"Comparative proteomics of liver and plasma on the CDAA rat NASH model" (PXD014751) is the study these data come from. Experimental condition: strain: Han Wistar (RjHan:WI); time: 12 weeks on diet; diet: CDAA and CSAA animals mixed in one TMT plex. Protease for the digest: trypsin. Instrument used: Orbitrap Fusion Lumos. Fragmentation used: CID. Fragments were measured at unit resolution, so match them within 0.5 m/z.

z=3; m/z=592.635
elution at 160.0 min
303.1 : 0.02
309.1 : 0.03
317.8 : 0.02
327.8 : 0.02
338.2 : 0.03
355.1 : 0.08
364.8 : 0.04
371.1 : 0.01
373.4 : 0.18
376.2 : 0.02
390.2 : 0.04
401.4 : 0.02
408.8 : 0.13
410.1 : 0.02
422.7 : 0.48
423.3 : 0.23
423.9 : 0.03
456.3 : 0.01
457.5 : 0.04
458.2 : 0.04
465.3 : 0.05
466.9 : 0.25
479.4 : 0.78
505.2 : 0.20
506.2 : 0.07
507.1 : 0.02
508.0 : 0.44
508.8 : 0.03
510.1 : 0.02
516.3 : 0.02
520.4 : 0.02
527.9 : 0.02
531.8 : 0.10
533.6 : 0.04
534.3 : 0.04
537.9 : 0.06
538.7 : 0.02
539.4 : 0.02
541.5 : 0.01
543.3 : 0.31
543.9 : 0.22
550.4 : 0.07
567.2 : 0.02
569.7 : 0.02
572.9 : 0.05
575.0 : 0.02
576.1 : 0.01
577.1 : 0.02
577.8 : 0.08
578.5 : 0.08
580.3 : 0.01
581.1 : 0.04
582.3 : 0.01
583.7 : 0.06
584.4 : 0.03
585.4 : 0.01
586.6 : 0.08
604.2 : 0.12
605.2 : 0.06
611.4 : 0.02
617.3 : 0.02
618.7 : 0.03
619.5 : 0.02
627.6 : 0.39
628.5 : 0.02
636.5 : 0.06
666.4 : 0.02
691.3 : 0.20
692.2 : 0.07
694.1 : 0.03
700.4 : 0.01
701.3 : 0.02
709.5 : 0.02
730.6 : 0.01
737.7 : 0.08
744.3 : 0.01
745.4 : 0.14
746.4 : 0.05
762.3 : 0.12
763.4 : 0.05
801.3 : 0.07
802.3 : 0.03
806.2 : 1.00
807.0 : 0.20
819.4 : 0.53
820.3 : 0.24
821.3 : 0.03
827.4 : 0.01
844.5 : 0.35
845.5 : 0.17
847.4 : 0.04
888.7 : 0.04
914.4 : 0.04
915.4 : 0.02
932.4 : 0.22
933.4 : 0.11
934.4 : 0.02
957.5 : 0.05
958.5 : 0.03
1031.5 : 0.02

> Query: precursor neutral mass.
1774.883 Da = 3 × (m/z − 1.00728).

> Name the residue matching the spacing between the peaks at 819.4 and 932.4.
Difference 113.0, in line with leucine or isoleucine (L/I) (residue mass 113.1).

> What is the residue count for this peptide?
Peptide length = 14 residues.

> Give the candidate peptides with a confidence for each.
[+229.1629]-LNC[+57.0215]QVIGASVDSHF, probability 0.99

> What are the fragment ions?
b4++: 373.4
y3: 390.2
y8++: 410.1
b5++: 422.7
y9++: 466.9
b6++: 479.4
y4: 505.2
y4 iso1: 506.2
b7++: 508.0
b8++: 543.3
y5: 604.2
y5 iso1: 605.2
b10-H2O++: 627.6
y6: 691.3
y6 iso1: 692.2
b12++: 737.7
b4: 745.4
b4 iso1: 746.4
y7: 762.3
y7 iso1: 763.4
b13++: 806.2
y8: 819.4
y8 iso1: 820.3
b5: 844.5
b5 iso1: 845.5
y9: 932.4
y9 iso1: 933.4
b6: 957.5
b6 iso1: 958.5

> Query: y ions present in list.
y3, y4, y5, y6, y7, y8 and y9.

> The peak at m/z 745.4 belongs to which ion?
m/z 745.4 represents b4, namely the first 4 residues (LNCQ), charge 1+.

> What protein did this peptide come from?
Peroxiredoxin-1 (Prdx1, Q63716), residues 69 to 82 (shared; other genes: 1).